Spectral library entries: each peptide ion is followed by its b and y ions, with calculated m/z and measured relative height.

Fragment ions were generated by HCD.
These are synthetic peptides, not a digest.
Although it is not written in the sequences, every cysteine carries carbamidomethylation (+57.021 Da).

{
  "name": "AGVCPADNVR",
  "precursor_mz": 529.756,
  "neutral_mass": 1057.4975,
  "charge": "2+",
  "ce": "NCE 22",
  "mz": [175.119,228.134,336.177,388.165,388.230,416.193,465.727,485.218,494.237,503.257,556.255,574.294,671.347,831.378],
  "I": [2.00,14.00,2.00,38.99,3.00,74.02,11.00,1.00,4.00,3.00,1.00,3.00,100.00,23.00],
  "label": ["y1","b3","y6(2+)","b4","y3","y7(2+)","y8(2+)","b5","y9(2+)","y4","b6","y5","y6","y7"]
}

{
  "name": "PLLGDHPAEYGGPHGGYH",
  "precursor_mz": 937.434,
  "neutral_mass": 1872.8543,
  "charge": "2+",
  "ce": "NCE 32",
  "mz": [156.077,211.144,319.140,324.228,376.162,381.250,433.183,496.277,570.242,621.270,633.336,667.295,689.800,721.347,724.316,730.388,747.313,749.857,775.824,778.368,781.338,801.425,832.366,859.900,888.908,930.468,944.401,1073.443,1093.531,1144.481,1150.553,1207.574,1241.533,1378.592,1441.686,1498.707,1555.729,1663.725],
  "I": [66.02,52.00,13.00,13.00,18.01,6.00,54.98,50.00,12.00,9.00,83.01,20.00,13.00,11.00,15.00,4.00,3.00,11.00,13.00,28.00,27.00,6.00,26.00,20.00,7.00,15.00,23.00,10.00,10.00,15.00,5.00,14.00,100.00,16.00,7.00,6.00,4.00,4.00],
  "label": ["y1","b2","y2","b3","y3","b4","y4","b5","y5","y12(2+)","b6","y6","y13(2+)","b14(2+)","y7","b7","y14(2+)","b15(2+)","y15(2+)","b16(2+)","y8","b8","y16(2+)","b17(2+)","y17(2+)","b9","y9","y10","b10","y11","b11","b12","y12","y13","b14","b15","b16","y16"]
}

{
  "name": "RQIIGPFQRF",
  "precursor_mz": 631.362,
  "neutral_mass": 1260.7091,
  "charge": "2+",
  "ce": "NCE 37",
  "mz": [166.086,285.167,322.187,398.251,450.246,511.335,548.822,568.357,694.367,751.389,812.478,864.473,940.536,977.557,1105.615],
  "I": [11.77,17.65,11.77,17.65,5.88,47.07,29.42,100.00,11.77,47.07,52.93,41.19,35.30,41.19,41.19],
  "label": ["y1","b2","y2","b3","y3","b4","b9(2+)","b5","y5","y6","b7","y7","b8","y8","y9"]
}

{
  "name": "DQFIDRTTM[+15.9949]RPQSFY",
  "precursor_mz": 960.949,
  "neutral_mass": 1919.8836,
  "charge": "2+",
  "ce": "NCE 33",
  "mz": [182.081,244.093,329.150,391.161,504.245,640.806,641.293,651.817,775.373,797.394,839.406,870.412,876.421,903.436,977.469],
  "I": [9.38,100.00,15.62,50.00,6.25,9.38,34.38,50.00,9.38,12.50,6.25,3.12,6.25,37.50,6.25],
  "label": ["y1","b2","y2","b3","b4","b10(2+)","y5","y10(2+)","b6","y6","y13(2+)","b14(2+)","b7","y14(2+)","b8"]
}

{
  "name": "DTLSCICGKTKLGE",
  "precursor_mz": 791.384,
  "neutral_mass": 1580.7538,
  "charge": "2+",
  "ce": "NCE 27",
  "mz": [148.060,205.082,217.082,318.166,330.166,417.198,446.261,503.273,547.309,577.229,583.289,626.805,632.805,683.347,690.313,717.858,732.425,733.871,892.456,1005.540,1136.507,1165.570,1252.602,1264.602],
  "I": [39.14,17.40,100.00,23.91,41.31,43.48,23.91,6.52,36.96,17.40,30.44,100.00,28.27,63.04,19.57,100.00,58.69,89.11,89.11,45.65,13.05,41.31,41.31,17.40],
  "label": ["y1","y2","b2","y3","b3","b4","y4","y9(2+)","y5","b5","y10(2+)","y11(2+)","b11(2+)","y12(2+)","b6","b13(2+)","y7","y13(2+)","y8","y9","b10","y10","y11","b11"]
}

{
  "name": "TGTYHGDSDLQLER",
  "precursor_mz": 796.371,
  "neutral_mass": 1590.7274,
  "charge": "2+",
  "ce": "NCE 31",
  "mz": [159.076,175.119,260.124,304.162,417.246,488.241,545.304,560.246,585.281,617.268,658.388,666.813,717.336,732.295,745.847,773.415,860.447,934.354,975.474,1032.496,1047.438,1169.555],
  "I": [4.00,40.99,15.00,4.00,7.00,4.00,8.00,16.00,89.99,5.00,21.00,18.99,12.00,6.00,12.00,4.00,23.00,9.00,15.00,100.00,5.00,37.01],
  "label": ["b2","y1","b3","y2","y3","y8(2+)","y4","b5","y10(2+)","b6","y5","y11(2+)","y12(2+)","b7","y13(2+)","y6","y7","b9","y8","y9","b10","y10"]
}